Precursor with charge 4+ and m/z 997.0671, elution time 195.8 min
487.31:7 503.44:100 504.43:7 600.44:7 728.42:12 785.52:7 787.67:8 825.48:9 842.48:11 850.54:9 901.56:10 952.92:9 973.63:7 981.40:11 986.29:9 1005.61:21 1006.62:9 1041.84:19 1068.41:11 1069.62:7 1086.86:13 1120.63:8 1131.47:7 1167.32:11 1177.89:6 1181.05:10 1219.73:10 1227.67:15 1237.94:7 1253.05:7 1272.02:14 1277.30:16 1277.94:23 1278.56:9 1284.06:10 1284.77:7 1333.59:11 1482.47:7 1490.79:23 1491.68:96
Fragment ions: {"y6": 1005.61, "y6++": 503.44, "y7": 1120.63, "y8": 1219.73, "y15++": 952.92, "y16++": 1131.47, "y17++": 1181.05, "y17+++": 787.67, "y20+++": 901.56, "y26+++": 1086.86, "y28+++": 1167.32, "b3": 487.31, "b4": 600.44, "b5": 728.42, "b6": 785.52, "b7": 842.48, "b11": 1284.77, "b16++": 1041.84, "b19++": 1177.89, "b20++": 1227.67, "b21++": 1284.06, "b22++": 1333.59, "b25++": 1490.79, "b7-NH3 or y18+++": 825.48, "y6 isotope": 1006.62}
Likeliest peptide: [+229.1629]-TGVLQGGPESEVEIVK[+229.1629]GSQVLVTVDPK[+229.1629]FQTR - confident
Modifications: a TMT 6/10/11-plex tag on the N-terminus, a TMT 6/10/11-plex tag on K16 and a TMT 6/10/11-plex tag on K27
Formula: C169[13C]12H301N42[15N]3O54
Calculated mass: 3984.2504 Da
Intensity explained: 60%
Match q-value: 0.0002
Protein: Pyruvate kinase PKLR (Pklr, P12928)
Position in protein: 164-194
Order taken from the database: T1-V3, P8-E11, V12-I14, G17-Q19, P26-R31

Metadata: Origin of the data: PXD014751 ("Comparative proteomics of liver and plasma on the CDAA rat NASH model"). The sample comes from Rattus norvegicus. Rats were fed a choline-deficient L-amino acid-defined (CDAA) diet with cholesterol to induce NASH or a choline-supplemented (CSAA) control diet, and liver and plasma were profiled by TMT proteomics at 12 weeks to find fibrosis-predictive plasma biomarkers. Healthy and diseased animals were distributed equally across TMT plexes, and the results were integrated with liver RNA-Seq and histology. Sample details: strain: Han Wistar (RjHan:WI); time: 12 weeks on diet; diet: CDAA and CSAA animals mixed in one TMT plex. The proteins underwent trypsin digestion. Tandem mass spectra were obtained on Orbitrap Fusion Lumos by means of CID fragmentation. Fragment masses are of low resolution, good to about 0.5 m/z.